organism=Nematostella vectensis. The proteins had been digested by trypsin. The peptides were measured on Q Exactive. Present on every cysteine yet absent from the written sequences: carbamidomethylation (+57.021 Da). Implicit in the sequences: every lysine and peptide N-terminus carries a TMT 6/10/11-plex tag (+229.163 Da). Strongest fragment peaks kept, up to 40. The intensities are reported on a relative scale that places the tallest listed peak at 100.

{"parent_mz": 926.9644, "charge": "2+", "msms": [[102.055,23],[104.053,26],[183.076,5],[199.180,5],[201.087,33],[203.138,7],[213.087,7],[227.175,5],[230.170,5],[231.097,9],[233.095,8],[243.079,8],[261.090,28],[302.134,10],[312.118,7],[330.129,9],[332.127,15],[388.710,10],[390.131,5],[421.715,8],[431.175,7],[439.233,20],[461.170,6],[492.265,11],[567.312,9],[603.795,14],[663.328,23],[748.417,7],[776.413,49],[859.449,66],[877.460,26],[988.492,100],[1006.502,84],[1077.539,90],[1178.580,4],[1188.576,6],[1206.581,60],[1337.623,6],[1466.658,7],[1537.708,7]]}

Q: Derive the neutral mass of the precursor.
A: Computed: 1851.914 Da. Method: (m/z − 1.00728) × 2.

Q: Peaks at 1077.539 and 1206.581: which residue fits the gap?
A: The two peaks differ by 129.042; this matches glutamate (E), residue mass 129.043.

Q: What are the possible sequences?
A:
1. FDGNITEAEMEAILA	99%

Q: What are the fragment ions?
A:
immonium E: 102.055
immonium M: 104.053
internal EA-H2O: 183.076
internal IL-CO: 199.180
internal EA: 201.087
y2: 203.138
internal TE-H2O: 213.087
internal IL: 227.175
tag ion: 230.170
internal TE: 231.097
internal EM-CO: 233.095
internal EM-H2O: 243.079
internal EM: 261.090
internal TEA: 302.134
internal EAE-H2O: 312.118
internal EAE: 330.129
internal AEM: 332.127
internal EME: 390.131
internal TEAE: 431.175
internal EAEM: 461.170
b2: 492.265
b4: 663.328
a5: 748.417
b5: 776.413
b6-H2O: 859.449
b6: 877.460
b7-H2O: 988.492
b7: 1006.502
b8: 1077.539
a9: 1178.580
b9-H2O: 1188.576
b9: 1206.581
b10: 1337.623
b11: 1466.658
b12: 1537.708

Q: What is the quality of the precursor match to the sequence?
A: The error is +0.8 ppm, given a calculated m/z of 926.9636.